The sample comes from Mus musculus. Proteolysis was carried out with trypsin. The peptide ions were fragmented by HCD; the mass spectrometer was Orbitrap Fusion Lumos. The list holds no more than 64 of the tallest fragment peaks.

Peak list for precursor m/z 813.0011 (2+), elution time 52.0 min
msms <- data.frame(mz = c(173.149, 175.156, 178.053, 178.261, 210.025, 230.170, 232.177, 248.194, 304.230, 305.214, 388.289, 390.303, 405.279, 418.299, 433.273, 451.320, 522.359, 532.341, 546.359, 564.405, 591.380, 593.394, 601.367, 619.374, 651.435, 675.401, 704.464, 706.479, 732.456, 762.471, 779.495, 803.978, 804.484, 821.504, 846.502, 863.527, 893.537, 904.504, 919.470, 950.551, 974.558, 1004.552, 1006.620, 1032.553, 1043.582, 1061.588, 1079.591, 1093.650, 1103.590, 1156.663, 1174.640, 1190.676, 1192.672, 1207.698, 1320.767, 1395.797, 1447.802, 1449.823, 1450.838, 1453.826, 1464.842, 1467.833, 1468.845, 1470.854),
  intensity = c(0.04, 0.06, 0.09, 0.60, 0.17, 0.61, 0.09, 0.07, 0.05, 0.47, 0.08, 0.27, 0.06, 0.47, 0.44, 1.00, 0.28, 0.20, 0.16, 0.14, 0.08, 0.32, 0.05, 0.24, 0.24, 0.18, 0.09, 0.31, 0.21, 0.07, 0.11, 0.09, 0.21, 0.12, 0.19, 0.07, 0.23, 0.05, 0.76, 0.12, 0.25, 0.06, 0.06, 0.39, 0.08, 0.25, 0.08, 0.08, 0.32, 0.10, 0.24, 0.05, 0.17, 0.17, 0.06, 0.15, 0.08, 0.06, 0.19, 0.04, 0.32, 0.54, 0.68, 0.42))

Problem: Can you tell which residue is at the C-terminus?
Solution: Lysine (K).

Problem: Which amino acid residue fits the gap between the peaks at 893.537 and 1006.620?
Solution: The step is 113.083; leucine or isoleucine (L/I) has residue mass 113.084 and matches it.

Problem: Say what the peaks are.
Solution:
451.320	y1
564.405	y2
651.435	y3
779.495	y4
893.537	y5
1006.620	y6
1093.650	y7
1207.698	y8
418.299	b1
532.341	b2
619.374	b3
732.456	b4
846.502	b5
974.558	b6
1061.588	b7
762.471	y4-NH3
1190.676	y8-NH3
601.367	b3-H2O
1043.582	b7-H2O
1156.663	b8-H2O
390.303	a1
591.380	a3
704.464	a4
804.484	precursor-NH3 2+
305.214	cleaved tag

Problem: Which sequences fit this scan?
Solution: (+304.21)-INSLNQSIK(+304.21) 0.99
Further peaks fit a co-eluting peptide: (+304.21)-QLEEDIAAK(+304.21), charge 2, m/z 812.98; its peaks: y2 522.359, b2 546.359, y3 593.394, b3 675.401, y4 706.479, y5 821.504, b5 919.470, y6 950.551, b6 1032.553, y7 1079.591, b7 1103.590, y8 1192.672